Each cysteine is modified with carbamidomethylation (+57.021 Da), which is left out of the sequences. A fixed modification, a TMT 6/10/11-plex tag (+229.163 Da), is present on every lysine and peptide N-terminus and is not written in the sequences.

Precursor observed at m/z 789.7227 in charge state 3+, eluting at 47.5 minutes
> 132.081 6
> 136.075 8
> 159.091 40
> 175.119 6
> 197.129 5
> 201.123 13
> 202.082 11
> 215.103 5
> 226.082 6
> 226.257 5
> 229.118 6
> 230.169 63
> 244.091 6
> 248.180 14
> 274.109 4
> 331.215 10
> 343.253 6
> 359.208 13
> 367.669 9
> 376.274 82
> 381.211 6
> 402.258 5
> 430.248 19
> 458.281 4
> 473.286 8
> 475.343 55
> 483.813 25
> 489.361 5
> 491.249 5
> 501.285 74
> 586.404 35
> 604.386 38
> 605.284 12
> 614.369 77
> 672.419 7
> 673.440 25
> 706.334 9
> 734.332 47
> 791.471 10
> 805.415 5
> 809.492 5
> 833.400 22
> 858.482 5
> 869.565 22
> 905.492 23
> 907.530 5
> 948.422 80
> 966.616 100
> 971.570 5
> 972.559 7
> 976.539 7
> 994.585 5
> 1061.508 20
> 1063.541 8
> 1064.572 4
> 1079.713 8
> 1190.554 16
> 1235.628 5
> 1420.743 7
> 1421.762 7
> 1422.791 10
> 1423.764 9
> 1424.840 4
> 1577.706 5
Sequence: TCNEVDLENSADWEVK, confident
Chemical formula: C95[13C]8H161N23[15N]2O36S
Precursor mass error: -0.1 ppm
Intensity explained: 45%
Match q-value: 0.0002
Protein: Rho GTPase-activating protein 10 (ARHGAP10, A1A4S6)
Residues: 438-453
Species: Homo sapiens
Measured neutral mass: 2366.146 Da
Order not shown by the fragments: N9-S10
Fragment matches: y1 376.274; y2 475.343; y3 604.386; y5 905.492; y6 976.539; b1 331.215; b2 491.249; b3 605.284; b4 734.332; b5 833.400; b6 948.422; b7 1061.508; b8 1190.554; b12 1577.706; a4 706.334; imm. W 159.091; whole tag 230.169

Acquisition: Sample organism: Homo sapiens. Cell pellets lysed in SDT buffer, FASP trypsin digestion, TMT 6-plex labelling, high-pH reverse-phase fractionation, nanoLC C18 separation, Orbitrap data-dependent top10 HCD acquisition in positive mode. The sample: strain: SaOS-2; material: osteosarcoma cells; tmt mix: MST4 overexpression and empty vector control, three replicates each. Protease for the digest: trypsin. Spectra were acquired by HCD fragmentation; the instrument was Orbitrap Fusion.